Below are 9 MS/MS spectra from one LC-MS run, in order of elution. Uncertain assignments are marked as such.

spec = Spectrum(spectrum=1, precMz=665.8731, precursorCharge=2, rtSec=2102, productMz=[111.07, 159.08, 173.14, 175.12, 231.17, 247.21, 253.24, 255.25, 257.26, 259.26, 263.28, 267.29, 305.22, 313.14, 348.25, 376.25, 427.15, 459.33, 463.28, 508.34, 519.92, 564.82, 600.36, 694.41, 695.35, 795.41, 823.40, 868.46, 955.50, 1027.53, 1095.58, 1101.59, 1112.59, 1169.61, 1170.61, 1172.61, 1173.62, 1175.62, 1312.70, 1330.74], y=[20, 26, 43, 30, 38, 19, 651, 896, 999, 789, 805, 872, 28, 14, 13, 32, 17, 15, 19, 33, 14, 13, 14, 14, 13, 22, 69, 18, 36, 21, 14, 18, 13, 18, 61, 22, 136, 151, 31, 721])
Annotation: y2 508.34; y4 694.41; y6 868.46; y7 955.50; b1 376.25; b2 463.28; b6 823.40; a1 348.25; prec 1330.74
Ranking: {"[TMTpro]-ASSSGEGK[TMTpro]": "55%"}

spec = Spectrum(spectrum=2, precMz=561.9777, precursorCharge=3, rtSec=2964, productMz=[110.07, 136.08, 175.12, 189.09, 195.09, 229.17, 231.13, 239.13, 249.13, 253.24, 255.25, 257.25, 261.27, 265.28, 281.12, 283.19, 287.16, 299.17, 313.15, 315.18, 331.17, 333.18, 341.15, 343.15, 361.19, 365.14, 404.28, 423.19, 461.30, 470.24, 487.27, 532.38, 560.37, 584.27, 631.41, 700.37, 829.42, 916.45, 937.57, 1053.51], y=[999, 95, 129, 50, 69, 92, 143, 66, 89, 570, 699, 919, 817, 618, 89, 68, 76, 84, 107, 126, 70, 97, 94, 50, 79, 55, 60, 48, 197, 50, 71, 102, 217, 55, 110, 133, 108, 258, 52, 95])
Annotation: y1 175.12; y4 487.27; y6 700.37; y7 829.42; y8 916.45; y9 1053.51; b1 404.28; b2 461.30; b3 560.37; b4 631.41; y4-NH3 470.24; y5-NH3 584.27; a3 532.38; int. PNT 313.15; imm. H 110.07
Ranking: {"[TMTpro]-VGVAHSEVNPNTR": "99%"}

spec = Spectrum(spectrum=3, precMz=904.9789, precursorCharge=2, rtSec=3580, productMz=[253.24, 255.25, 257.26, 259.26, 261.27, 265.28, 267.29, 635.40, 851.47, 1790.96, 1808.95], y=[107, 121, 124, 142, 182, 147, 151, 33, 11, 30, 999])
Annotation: y3 635.40; y5 851.47; prec 1808.95
Ranking: {"[TMTpro]-ASSYSASSEPSK[TMTpro]": "60%"}

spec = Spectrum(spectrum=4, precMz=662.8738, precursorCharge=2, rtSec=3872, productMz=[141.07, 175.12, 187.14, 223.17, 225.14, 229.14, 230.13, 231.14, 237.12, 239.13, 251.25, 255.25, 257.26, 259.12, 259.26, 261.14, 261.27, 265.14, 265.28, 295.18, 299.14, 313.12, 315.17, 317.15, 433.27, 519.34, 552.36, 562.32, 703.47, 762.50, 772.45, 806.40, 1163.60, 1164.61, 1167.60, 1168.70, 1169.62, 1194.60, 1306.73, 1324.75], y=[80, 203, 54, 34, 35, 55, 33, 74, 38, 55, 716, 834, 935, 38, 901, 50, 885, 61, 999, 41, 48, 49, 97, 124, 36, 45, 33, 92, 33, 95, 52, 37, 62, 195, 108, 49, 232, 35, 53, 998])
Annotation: y1 175.12; y8 806.40; b2 519.34; b4 703.47; y5-H2O 2+ 259.12
Ranking: {"[TMTpro]-TILASSGTDR": "40%"}

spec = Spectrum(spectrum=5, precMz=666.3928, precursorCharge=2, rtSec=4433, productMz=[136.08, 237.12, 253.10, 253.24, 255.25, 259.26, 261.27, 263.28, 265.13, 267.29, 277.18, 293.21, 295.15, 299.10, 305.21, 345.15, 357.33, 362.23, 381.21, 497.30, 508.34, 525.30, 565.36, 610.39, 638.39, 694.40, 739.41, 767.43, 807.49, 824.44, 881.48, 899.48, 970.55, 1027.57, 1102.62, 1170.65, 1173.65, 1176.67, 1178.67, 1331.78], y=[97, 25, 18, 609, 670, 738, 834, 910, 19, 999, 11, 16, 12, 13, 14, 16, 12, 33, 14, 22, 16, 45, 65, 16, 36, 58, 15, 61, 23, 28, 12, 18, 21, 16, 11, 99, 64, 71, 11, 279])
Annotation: y2 508.34; y3 565.36; y4 694.40; y5 807.49; y6 970.55; b1 362.23; b2 525.30; b3 638.39; b4 767.43; b5 824.44; b6 881.48; a2 497.30; a3 610.39; prec 1331.78; imm. Y 136.08; intact tag 305.21
Ranking: {"[TMTpro]-GYLEGGK[TMTpro]": "90%"}

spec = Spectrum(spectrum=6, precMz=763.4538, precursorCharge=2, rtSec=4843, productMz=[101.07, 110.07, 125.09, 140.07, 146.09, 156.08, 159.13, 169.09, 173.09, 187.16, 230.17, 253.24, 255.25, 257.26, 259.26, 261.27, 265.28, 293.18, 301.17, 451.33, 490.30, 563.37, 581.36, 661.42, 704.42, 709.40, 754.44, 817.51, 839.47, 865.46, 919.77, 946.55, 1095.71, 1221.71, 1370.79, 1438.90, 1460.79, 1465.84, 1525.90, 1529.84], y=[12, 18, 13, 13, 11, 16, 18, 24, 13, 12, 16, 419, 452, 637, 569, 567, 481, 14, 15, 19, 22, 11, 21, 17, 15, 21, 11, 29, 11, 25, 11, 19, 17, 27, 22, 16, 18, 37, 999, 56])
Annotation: y1 451.33; y3 709.40; b4 817.51; b5 946.55; prec-H2O 2+ 754.44; prec 1525.90
Ranking: {"[TMTpro]-ERRAEEK[TMTpro]": "45%", "[TMTpro]-RRAEEEK[TMTpro]": "5%"}
The evidence is split between these peptides.

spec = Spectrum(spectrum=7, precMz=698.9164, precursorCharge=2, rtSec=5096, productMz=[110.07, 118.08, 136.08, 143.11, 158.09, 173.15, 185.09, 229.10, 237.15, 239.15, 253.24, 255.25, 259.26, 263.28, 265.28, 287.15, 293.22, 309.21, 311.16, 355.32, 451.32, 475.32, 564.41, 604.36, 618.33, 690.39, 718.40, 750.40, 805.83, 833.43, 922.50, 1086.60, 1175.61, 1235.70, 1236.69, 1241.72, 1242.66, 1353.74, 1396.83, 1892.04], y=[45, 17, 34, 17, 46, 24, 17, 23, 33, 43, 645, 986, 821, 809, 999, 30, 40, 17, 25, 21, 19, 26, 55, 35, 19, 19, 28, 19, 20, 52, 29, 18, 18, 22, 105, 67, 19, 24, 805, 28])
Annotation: y1 451.32; y2 564.41; y5 922.50; b2 475.32; b3 604.36; b4 718.40; b5 833.43; prec 1396.83
Ranking: {"[TMTpro]-GLENDLK[TMTpro]": "65%"}

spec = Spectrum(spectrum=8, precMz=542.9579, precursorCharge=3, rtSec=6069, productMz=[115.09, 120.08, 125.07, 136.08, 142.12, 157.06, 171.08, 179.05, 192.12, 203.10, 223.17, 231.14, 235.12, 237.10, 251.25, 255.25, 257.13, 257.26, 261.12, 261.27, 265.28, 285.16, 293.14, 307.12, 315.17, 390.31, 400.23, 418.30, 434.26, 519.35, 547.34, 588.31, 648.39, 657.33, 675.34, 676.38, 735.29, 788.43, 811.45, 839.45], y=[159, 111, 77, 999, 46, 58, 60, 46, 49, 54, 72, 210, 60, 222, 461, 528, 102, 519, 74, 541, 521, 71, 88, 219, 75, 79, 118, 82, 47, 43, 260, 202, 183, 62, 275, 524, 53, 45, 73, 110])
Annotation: y3 400.23; y5 588.31; y6 675.34; y7 788.43; b1 418.30; b2 547.34; b3 676.38; b4 839.45; y6-H2O 657.33; a1 390.31; a2 519.35; a3 648.39; a4 811.45; imm. Y 136.08
Ranking: {"[TMTpro]-LEEYLSSTPQR": "99%"}

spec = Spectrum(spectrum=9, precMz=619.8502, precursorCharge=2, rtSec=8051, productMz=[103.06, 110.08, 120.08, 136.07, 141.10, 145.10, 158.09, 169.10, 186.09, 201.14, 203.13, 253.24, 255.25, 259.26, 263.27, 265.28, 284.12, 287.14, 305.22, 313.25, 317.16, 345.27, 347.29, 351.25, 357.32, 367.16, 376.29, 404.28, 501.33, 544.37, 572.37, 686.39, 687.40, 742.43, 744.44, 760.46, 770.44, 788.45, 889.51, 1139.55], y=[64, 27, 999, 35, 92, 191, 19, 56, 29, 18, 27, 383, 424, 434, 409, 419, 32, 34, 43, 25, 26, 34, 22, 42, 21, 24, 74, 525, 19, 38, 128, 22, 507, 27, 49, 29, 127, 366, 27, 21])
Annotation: b1 404.28; b2 501.33; b3 572.37; b4 687.40; b5 788.45; b5-H2O 770.44; a1 376.29; a5 760.46; int. PA 169.10; int. PAD 284.12; imm. F 120.08; intact tag 305.22
Ranking: {"[TMTpro]-VPADTFTAL": "95%"}

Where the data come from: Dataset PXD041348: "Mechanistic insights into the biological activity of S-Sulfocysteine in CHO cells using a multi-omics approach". Sample: Cricetulus griseus. Experimental condition: run type: fraction series; strain: CHO-K1 GS; material: cells; extract: tryptic peptides, high pH reversed-phase fraction; fraction: fraction 2. The enzyme used for digestion was trypsin. Mass spectrometer: timsTOF Pro.